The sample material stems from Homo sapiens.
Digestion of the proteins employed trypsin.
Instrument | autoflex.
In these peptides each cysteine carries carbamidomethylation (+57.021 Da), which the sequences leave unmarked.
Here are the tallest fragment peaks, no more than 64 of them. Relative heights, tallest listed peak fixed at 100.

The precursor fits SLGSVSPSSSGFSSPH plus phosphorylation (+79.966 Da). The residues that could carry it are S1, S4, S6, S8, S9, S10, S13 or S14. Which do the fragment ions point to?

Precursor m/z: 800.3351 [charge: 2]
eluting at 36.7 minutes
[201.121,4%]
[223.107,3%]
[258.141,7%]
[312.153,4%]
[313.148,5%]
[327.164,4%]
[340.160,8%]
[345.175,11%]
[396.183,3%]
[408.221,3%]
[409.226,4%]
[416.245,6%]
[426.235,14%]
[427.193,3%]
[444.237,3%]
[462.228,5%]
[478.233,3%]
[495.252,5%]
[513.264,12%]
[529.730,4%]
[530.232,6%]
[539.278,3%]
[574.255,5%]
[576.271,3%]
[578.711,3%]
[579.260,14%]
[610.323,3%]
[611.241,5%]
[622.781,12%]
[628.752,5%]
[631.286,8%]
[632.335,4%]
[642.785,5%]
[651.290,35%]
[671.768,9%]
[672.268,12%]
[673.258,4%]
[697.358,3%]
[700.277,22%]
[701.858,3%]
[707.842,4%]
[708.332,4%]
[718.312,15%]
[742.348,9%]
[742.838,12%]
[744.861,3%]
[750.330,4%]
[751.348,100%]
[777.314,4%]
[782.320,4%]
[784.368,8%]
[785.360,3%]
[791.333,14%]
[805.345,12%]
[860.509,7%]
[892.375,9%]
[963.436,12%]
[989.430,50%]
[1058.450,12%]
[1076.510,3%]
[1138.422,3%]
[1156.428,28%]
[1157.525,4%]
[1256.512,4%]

Localized to S6: SLGSVS[+79.9663]PSSSGFSSPH. Localization to S6 is in line with b4 at 345.175, b5 at 444.237 and y11 at 1156.428; localization to S4 is not. Ion(s) b6 at 611.241, y9 at 892.375 and y10 at 989.430: match for S6, no match for S8. The modification must be on S6, not on S9, to fit y8 at 805.345, y9 at 892.375 and y10 at 989.430.

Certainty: 99%
Peak annotations:
b2: 201.121
b3: 258.141
b4-H2O: 327.164
y3: 340.160
b4: 345.175
a5: 416.245
b5-H2O: 426.235
y4: 427.193
b5: 444.237
b6-H3PO4: 513.264
y11-H3PO4^2: 529.730
y5: 574.255
y11^2: 578.711
y12-H3PO4^2: 579.260
b7-H3PO4: 610.323
b6: 611.241
y13-H3PO4^2: 622.781
y6: 631.286
y14-H3PO4^2: 651.290
y13^2: 671.768
y13^2+i: 672.268
b8-H3PO4: 697.358
y14^2: 700.277
y7: 718.312
precursor-H3PO4^2: 751.348
b8-H2O: 777.314
precursor-H2O^2: 791.333
y8: 805.345
y9: 892.375
y10: 989.430
y11-H3PO4: 1058.450
y11-H2O: 1138.422
y11: 1156.428
y12-H3PO4: 1157.525